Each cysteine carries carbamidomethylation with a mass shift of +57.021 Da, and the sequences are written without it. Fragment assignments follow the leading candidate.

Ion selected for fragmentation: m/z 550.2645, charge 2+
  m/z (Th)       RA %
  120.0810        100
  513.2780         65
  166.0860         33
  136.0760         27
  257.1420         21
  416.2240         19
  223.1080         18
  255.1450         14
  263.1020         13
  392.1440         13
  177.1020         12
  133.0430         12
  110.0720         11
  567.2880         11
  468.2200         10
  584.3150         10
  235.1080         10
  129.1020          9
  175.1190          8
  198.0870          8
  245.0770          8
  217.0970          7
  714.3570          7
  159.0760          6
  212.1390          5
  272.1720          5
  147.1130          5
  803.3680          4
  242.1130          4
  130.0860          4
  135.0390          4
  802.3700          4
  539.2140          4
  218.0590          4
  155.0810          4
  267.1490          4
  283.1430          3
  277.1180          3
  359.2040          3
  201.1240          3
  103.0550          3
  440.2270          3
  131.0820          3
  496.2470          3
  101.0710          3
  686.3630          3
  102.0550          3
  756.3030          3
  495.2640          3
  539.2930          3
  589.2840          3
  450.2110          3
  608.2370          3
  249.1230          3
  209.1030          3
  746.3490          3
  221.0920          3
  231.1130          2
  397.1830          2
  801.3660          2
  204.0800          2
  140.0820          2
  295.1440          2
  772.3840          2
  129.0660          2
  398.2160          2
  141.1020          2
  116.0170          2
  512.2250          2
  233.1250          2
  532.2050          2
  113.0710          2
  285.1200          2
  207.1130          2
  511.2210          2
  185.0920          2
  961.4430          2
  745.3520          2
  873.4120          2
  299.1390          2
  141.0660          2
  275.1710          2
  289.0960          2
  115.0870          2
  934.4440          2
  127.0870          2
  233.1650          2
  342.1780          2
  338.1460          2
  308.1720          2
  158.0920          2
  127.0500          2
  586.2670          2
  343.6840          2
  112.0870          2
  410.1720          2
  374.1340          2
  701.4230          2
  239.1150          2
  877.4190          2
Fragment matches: 166.0860 -> y1 +F; 223.1080 -> y2 +G; 159.0760 -> b2 +GT; 397.1830 -> b4 +TH; 468.2200 -> b5 +A; 567.2880 -> b6 +V; 714.3570 -> b7 +F; 877.4190 -> b8 +Y; 934.4440 -> b9 +G; 141.0660 -> b2-18; 242.1130 -> b3-18; 450.2110 -> b5-18; 131.0820 -> a2; 440.2270 -> a5; 539.2930 -> a6; 686.3630 -> a7; 308.1720 -> int HAV; 110.0720 -> imm. H; 120.0810 -> imm. F; 136.0760 -> imm. Y
Likeliest peptide: GTTHAVFYGF (99%)
Chemical formula: C53H70N12O14 | Monoisotopic mass: 1098.5134 Da | Error: +0.9 ppm | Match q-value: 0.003 | Peptide ends: one end was not made by the enzyme | Residues the ladder does not order: G1-T2, T3-H4

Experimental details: Digestion: trypsin. The measurements were made on Q Exactive HF-X.